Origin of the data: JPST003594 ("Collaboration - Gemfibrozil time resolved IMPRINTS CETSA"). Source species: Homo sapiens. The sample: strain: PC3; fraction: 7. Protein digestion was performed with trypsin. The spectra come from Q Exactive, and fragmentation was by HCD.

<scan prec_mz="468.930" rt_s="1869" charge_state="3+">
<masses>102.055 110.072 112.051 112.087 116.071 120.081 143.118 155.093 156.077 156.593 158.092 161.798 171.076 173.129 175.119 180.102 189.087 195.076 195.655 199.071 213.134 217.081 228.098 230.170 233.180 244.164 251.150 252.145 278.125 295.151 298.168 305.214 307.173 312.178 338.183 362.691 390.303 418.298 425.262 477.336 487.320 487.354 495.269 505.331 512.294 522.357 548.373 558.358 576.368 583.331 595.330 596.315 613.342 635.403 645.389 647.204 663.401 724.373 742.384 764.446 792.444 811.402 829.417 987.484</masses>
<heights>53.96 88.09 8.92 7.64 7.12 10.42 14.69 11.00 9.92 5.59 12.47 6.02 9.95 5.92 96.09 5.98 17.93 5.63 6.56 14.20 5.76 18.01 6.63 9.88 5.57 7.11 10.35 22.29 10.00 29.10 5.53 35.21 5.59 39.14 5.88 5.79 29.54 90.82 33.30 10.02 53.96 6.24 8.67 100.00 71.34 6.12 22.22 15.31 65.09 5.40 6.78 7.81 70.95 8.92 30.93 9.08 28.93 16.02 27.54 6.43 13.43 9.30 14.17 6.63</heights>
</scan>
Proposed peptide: [TMTpro]-LSASETSLHR (0.99)
Intensity explained: 87%
Bonds covered: 9 of 9
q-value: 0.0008
Source protein: Early endosome antigen 1 (EEA1, Q15075)
Fragment annotation:
102.055 → imm E
110.072 → imm H
112.087 → imm R-NH3
156.593 → y2++
158.092 → y1-NH3+
171.076 → TS-H2O internal
175.119 → y1+
189.087 → TS internal
199.071 → SE-H2O internal
213.134 → y3++
217.081 → SE internal
251.150 → LH internal
295.151 → y2-NH3+
298.168 → y5-H2O++
305.214 → cleaved tag
307.173 → y5++
312.178 → y2+
338.183 → SLH internal
362.691 → y6-H2O++
390.303 → a1+
418.298 → b1+
425.262 → y3+
477.336 → a2+
487.320 → b2-H2O+
495.269 → y4-NH3+
505.331 → b2+
512.294 → y4+
548.373 → a3+
558.358 → b3-H2O+
576.368 → b3+
595.330 → y5-H2O+
596.315 → y5-NH3+
613.342 → y5+
635.403 → a4+
645.389 → b4-H2O+
663.401 → b4+
724.373 → y6-H2O+
742.384 → y6+
764.446 → a5+
792.444 → b5+
811.402 → y7-H2O+
829.417 → y7+
987.484 → y9+